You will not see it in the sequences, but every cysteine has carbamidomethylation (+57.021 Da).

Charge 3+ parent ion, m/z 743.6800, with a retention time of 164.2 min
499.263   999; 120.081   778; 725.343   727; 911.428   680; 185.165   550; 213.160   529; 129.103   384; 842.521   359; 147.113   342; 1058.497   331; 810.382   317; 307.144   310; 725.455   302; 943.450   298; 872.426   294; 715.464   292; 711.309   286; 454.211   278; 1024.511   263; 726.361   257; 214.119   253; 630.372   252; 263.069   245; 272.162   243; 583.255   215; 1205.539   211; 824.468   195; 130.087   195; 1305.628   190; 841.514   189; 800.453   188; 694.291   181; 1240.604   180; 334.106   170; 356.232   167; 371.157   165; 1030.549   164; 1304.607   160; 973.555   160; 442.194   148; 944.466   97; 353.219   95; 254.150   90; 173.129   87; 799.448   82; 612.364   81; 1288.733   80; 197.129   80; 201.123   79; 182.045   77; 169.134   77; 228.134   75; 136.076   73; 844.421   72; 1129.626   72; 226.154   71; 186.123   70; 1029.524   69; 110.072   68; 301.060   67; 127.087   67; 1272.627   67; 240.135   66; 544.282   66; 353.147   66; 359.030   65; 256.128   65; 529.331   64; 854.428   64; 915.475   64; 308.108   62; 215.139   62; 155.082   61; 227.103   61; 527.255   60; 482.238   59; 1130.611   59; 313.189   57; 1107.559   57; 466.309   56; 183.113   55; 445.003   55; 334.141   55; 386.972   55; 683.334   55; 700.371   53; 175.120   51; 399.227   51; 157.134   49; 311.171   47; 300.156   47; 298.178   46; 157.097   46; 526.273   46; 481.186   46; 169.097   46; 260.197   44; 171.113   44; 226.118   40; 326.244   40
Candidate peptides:
1) RQVDPEFADM[+15.9949]ITVQEFCK | 0.99
PTMs: oxidation on M10 | Calculated mass: 2228.0242 Da | Error: -2.7 ppm | Protein: Kinesin-like protein KIF23 (KIF23, Q02241) | Taxon: Homo sapiens | Precursor neutral mass: 2228.018 Da
What each peak is: 147.113 is y1; 307.144 is y2; 454.211 is y3; 583.255 is y4; 711.309 is y5; 810.382 is y6; 911.428 is y7; 1024.511 is y8; 499.263 is b4; 872.426 is b7; 943.450 is b8; 1058.497 is b9; 1205.539 is b10; 129.103 is y1-H2O; 130.087 is y1-NH3; 694.291 is y5-NH3; 482.238 is b4-NH3; 854.428 is b7-H2O; 173.129 is internal TV-CO; 183.113 is internal TV-H2O; 197.129 is internal IT-H2O; 201.123 is internal TV; 215.139 is internal IT; 227.103 is internal PE; 228.134 is internal QV; 263.069 is internal DM[+15.9949]; 308.108 is internal FC; 334.106 is internal ADM[+15.9949]; 334.141 is internal FAD; 120.081 is immonium F

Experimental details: In terms of species, the sample is from Homo sapiens. Conditions of this sample: strain: HEK293T; material: cells; method: Q Exactive, data-dependent MS/MS. Proteins were subjected to digestion with trypsin. Fragmentation: HCD.